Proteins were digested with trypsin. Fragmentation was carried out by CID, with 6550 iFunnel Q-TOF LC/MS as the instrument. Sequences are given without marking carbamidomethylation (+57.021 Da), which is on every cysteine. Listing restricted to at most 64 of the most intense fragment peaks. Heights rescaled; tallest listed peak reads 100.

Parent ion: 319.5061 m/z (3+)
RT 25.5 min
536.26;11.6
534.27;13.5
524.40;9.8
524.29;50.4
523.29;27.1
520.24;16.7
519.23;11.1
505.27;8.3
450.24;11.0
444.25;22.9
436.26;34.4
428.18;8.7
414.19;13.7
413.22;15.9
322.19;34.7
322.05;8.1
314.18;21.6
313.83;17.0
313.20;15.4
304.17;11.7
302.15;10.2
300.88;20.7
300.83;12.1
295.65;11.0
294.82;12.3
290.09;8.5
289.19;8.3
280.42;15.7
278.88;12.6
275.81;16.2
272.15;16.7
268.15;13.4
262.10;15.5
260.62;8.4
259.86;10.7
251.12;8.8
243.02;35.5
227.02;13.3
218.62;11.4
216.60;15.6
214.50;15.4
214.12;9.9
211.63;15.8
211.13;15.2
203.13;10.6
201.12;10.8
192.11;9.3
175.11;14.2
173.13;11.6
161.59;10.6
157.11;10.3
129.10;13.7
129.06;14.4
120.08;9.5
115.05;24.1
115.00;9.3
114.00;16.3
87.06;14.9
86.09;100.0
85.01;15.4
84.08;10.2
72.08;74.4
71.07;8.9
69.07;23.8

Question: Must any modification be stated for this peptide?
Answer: None.

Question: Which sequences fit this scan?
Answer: GGLHGNVFR
Posterior probability: 98%
Runners-up: none

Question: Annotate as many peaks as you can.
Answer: 86.09 [imm. L/I], 72.08 [imm. V], 322.19 [y2], 115.05 [b2], 313.83 [prec-NH3(3+)], 413.22 [y7-NH3(2+)], 87.06 [a2], 268.15 [y4(2+)], 536.26 [b6], 519.23 [b6-NH3], 450.24 [y8(2+)], 157.11 [y1-H2O], 120.08 [imm. F]

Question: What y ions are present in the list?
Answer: y2, y4 and y8.